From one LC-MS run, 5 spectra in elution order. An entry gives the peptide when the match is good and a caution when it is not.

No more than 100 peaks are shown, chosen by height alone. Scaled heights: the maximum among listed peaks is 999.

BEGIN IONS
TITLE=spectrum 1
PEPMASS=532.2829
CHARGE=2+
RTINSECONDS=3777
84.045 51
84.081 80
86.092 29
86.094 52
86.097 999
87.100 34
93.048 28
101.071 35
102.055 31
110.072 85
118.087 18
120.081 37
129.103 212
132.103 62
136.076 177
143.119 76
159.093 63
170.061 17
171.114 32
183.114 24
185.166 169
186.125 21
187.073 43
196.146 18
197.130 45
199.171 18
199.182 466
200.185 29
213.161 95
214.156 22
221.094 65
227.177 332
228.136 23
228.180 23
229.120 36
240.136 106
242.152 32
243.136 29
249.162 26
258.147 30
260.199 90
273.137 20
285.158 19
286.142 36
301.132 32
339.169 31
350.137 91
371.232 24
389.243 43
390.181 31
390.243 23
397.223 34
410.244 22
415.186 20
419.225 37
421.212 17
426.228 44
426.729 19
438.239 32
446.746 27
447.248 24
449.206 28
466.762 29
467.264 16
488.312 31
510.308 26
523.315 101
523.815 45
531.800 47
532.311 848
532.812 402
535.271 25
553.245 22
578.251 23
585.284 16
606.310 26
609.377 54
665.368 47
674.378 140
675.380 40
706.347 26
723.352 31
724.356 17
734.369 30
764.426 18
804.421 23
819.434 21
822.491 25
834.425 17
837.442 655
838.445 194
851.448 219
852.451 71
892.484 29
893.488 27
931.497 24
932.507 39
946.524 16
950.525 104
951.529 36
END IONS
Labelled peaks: no assignments
Sequences that fit: not identified

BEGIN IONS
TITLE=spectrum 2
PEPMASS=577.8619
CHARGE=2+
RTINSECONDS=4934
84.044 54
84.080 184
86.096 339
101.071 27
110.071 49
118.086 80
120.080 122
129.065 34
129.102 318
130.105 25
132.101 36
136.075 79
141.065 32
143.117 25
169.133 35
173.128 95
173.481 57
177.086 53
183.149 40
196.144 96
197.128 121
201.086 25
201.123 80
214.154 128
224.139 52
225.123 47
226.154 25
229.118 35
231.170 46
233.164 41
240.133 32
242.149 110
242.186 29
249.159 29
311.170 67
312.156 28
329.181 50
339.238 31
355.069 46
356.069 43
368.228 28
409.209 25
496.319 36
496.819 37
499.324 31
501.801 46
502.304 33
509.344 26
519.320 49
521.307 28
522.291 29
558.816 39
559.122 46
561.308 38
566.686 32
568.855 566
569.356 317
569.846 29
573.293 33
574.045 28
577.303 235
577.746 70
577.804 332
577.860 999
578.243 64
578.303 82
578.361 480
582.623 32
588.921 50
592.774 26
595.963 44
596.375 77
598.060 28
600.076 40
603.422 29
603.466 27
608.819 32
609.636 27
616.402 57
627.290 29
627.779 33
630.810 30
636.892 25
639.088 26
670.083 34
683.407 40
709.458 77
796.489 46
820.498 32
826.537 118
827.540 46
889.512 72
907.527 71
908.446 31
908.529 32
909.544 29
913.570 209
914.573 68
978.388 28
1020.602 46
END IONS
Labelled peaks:
84.044 → immonium Q-17
84.080 → immonium K-17
86.096 → immonium L/I
101.071 → a1
118.086 → y1
214.154 → a2
224.139 → b2-18
225.123 → b2-17
231.170 → y2
242.149 → b2
311.170 → b3-18
312.156 → b3-17
329.181 → b3
339.238 → int. PLK
409.209 → b4-17
509.344 → int. PLKGL
519.320 → b10^2+
521.307 → b5-18
522.291 → b5-17
568.855 → parent-18^2+
569.356 → parent-18^2+ isotope
577.860 → parent^2+
578.361 → parent^2+ isotope
596.375 → int. PLKGLS
616.402 → y6
820.498 → b8-17
826.537 → y8
827.540 → y8 isotope
907.527 → b9-17
908.529 → b9-17 isotope
913.570 → y9
914.573 → y9 isotope
1020.602 → b10-17
Sequences that fit:
  QLSPLKGLSLV [90%]
Chemical formula: C53H95N13O15
Calculated mass: 1153.7071 Da
Error: +1.9 ppm
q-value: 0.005
Protein: Ribonucleoside-diphosphate reductase subunit M2 (RRM2, P31350)
Protein's organism: Homo sapiens

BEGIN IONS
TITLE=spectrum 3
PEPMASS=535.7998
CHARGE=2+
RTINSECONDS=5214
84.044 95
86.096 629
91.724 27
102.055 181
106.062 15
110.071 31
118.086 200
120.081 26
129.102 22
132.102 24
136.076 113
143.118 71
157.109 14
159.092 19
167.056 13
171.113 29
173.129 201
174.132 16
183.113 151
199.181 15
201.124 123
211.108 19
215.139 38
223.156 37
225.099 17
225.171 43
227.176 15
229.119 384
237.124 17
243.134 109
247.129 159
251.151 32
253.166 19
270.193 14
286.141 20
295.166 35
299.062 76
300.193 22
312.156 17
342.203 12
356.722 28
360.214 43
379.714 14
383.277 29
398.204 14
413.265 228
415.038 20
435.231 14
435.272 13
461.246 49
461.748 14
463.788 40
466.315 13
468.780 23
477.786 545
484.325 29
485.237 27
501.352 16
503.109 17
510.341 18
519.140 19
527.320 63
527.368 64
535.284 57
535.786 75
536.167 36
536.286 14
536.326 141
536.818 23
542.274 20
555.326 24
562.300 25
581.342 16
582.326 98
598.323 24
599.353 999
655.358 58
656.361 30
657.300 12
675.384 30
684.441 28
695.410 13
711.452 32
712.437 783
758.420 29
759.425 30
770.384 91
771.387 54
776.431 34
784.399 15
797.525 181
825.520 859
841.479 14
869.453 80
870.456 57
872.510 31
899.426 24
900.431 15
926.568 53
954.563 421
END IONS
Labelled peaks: no assignments
Sequences that fit: no peptide assigned
Several fragments fit a peptide of similar m/z: GLDWLSHEL/2 at m/z 535.27, with y1 132.102, b2 171.113, b3 286.141, y3 398.204, y4 485.237, y5 598.323, y6 784.399, y7 899.426

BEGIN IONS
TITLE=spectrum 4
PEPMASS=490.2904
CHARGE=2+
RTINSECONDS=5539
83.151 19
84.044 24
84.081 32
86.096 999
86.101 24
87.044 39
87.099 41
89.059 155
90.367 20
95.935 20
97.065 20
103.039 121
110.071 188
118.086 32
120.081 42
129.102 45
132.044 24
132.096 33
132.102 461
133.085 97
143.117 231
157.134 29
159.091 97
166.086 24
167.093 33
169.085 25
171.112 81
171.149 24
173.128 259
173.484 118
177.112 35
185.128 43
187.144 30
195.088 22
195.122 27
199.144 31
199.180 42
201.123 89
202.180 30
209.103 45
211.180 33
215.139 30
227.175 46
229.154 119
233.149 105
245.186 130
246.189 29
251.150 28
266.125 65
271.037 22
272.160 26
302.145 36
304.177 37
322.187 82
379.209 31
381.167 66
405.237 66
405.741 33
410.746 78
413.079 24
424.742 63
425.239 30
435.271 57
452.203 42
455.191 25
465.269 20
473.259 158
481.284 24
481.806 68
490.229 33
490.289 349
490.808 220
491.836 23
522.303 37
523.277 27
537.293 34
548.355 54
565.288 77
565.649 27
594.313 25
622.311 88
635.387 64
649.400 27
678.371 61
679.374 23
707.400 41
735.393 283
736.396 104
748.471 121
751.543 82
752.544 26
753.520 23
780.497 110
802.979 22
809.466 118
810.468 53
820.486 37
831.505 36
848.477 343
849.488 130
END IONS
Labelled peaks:
86.096 → immonium L/I
87.099 → immonium L/I isotope
110.071 → immonium H
132.102 → y1
143.117 → int. LG-28
157.134 → a2
159.091 → immonium W
167.093 → int. GH-28
171.112 → int. LG
185.128 → b2
195.088 → int. GH
227.175 → y2-18
245.186 → y2
246.189 → y2 isotope
379.209 → b4
381.167 → int. GHW
424.742 → b8^2+
481.284 → parent-18^2+
490.289 → parent^2+
537.293 → a5
565.288 → b5
678.371 → b6
679.374 → b6 isotope
707.400 → a7
735.393 → b7
736.396 → b7 isotope
820.486 → a8
848.477 → b8
849.488 → b8 isotope
Sequences that fit:
  ALGHWLGLL [90%]
Chemical formula: C48H74N12O10
Calculated mass: 978.5651 Da
Error: +1.2 ppm
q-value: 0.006
Protein: Mannosyl-oligosaccharide glucosidase (MOGS, Q13724)
Protein's organism: Homo sapiens

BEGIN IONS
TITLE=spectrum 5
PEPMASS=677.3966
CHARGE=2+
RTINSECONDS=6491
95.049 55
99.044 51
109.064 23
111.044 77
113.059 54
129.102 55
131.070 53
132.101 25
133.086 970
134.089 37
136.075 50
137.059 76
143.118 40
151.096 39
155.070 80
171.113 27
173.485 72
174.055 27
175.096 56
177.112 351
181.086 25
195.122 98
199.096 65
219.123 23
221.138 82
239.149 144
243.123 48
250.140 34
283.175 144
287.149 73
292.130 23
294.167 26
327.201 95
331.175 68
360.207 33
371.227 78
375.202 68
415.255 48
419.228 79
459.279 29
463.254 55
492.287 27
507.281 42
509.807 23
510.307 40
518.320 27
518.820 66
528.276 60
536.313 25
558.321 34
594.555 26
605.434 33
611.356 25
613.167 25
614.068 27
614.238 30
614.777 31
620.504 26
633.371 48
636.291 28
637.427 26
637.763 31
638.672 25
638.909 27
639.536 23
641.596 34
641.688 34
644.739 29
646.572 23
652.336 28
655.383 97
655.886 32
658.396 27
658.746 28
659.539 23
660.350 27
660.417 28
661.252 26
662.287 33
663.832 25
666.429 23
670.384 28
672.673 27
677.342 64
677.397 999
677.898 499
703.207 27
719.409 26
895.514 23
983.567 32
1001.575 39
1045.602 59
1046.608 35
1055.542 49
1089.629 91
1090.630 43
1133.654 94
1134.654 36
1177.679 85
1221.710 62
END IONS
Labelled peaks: no assignments
Sequences that fit: unidentified

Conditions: The biological material was derived from Homo sapiens. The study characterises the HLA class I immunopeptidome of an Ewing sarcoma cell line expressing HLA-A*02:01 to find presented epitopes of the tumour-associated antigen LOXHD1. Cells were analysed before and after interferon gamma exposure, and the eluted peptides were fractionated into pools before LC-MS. Sample details: run type: fraction series; strain: SK-N-MC expressing HLA-A*02:01; material: cells; health: Ewing sarcoma; treatment: interferon gamma; dose: 100 IU/mL; time: 24 h; extract: HLA class I peptides (bb7.2 immunoprecipitation); fraction: 1. Note that the peptides were measured with no protease digestion. Spectra from Orbitrap Fusion, fragmentation method HCD.